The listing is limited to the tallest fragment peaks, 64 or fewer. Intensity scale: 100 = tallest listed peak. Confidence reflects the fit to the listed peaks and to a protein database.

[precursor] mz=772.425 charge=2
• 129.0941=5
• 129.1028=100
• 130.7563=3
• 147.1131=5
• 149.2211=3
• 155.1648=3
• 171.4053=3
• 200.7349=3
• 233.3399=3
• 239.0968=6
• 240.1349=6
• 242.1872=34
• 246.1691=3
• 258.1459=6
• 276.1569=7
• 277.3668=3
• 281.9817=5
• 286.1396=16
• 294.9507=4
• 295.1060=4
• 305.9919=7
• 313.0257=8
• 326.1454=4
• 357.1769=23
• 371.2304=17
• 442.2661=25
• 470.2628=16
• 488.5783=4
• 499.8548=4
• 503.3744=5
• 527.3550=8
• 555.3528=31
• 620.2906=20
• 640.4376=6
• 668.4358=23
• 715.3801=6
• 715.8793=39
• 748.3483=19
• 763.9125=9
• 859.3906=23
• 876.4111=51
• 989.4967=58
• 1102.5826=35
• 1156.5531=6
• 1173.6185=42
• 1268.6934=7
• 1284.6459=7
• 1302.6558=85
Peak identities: y1 +K (147.1131), y2 +Q[+0.9840] (276.1569), y5 +SQE (620.2906), y6 +Q (748.3483), y7 +Q (876.4111), y8 +I (989.4967), y9 +L (1102.5826), y10 +A (1173.6185), y11 +E (1302.6558), y12^2+ +K (715.8793), b2 +IK (242.1872), b3 +E (371.2304), b4 +A (442.2661), b5 +L (555.3528), b6 +I (668.4358), b11 (1268.6934), y1-H2O (129.1028), y2-H2O (258.1459), y7-NH3 (859.3906), y11-H2O (1284.6459), a5 (527.3550), a6 (640.4376), precursor-NH3^2+ (763.9125)
Possible sequences: {"IKEALIQQSQEQ[+0.9840]K": 0.99}
Mods: deamidation on Q12
Source protein: Coiled-coil domain-containing protein 91 (CCDC91, Q7Z6B0)
Protein positions: 273-285
Taxon: Homo sapiens
Neutral mass: 1542.835 Da
Residues whose order the peaks leave open: S9-E11

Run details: Biological source: Homo sapiens. Proteins were subjected to digestion with trypsin. Fragmentation used: HCD.